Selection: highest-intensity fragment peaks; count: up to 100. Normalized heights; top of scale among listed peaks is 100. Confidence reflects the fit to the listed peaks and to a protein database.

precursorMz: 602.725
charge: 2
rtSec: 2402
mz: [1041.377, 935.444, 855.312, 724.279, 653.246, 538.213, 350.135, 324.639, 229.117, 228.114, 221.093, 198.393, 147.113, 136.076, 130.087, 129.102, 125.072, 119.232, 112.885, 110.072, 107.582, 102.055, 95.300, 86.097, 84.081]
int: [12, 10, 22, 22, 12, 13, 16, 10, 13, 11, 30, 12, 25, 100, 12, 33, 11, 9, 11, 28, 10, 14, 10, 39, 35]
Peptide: YGEMADC[Carbamidomethyl]C[Carbamidomethyl]AK [high, 99%]
Modifications: carbamidomethylation on C7 and carbamidomethylation on C8 | Chemical formula: C47H73N13O18S3 | Calculated monoisotopic mass: 1203.4359 Da | Bond coverage: 7 of 9 | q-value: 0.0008 | Source protein: Albumin (ALB, P02768) | Organism: Homo sapiens | Peptide ends: one end was not made by the enzyme | Stretches of unproven order: C7-A9
Peaks accounted for: y1 147.113, y4 538.213, y5 653.246, y6 724.279, y7 855.312, y9 1041.377, b2 221.093, b3 350.135, y1-H2O 129.102, y1-NH3 130.087, Imm-K-NH3 84.081, Imm-E 102.055, Imm-Y 136.076

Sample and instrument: Source organism: Homo sapiens. Experimental condition: material: wound fluid; clinical group: fingertip amputation wound; treatment: silicone finger cap. Protease for the digest: trypsin. The instrument was Q Exactive HF.